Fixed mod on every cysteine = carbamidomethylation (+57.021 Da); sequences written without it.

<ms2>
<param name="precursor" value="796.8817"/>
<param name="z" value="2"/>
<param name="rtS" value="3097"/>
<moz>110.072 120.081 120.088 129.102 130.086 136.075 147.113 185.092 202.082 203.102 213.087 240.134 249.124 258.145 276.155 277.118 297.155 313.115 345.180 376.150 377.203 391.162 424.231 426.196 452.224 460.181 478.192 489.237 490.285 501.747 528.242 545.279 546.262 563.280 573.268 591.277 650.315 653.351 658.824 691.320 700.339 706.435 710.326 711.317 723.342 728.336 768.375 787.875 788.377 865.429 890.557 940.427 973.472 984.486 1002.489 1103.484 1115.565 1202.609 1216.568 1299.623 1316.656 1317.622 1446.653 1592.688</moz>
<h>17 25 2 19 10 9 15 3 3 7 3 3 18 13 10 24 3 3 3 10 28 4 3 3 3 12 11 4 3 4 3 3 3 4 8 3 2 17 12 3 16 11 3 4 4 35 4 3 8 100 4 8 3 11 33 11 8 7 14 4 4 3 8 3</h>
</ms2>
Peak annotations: 147.11 y1, 276.16 y2, 377.20 y3, 490.29 y4, 653.35 y5, 768.38 y6, 865.43 y7, 1002.49 y8, 501.75 y8 2+, 1115.57 y9, 1202.61 y10, 1316.66 y11, 658.82 y11 2+, 723.34 y12 2+, 277.12 b2, 391.16 b3, 478.19 b4, 591.28 b5, 728.34 b6, 940.43 b8, 1103.48 b9, 1216.57 b10, 1317.62 b11, 1446.65 b12, 129.10 y1-H2O, 130.09 y1-NH3, 258.15 y2-H2O, 984.49 y8-H2O, 460.18 b4-H2O, 573.27 b5-H2O, 710.33 b6-H2O, 711.32 b6-NH3, 249.12 a2, 563.28 a5, 700.34 a6, 787.88 prec-H2O 2+, 788.38 prec-NH3 2+, 185.09 int. PD-CO, 202.08 int. NS, 213.09 int. PD, 376.15 int. PDY, 452.22 int. NSLH, 489.24 int. PDYI, 110.07 Imm-H, 120.08 Imm-F, 136.08 Imm-Y
Putative peptide: FENSLHPDYITEK
Match confidence: confident
Other contenders: none
Modifications: none; Calculated monoisotopic mass: 1591.7518 Da; Intensity explained: 90%; Bonds covered: 12 of 12; Observed mass: 1591.749 Da; Residues the ladder does not order: none

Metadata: organism=Homo sapiens. These are HCD spectra.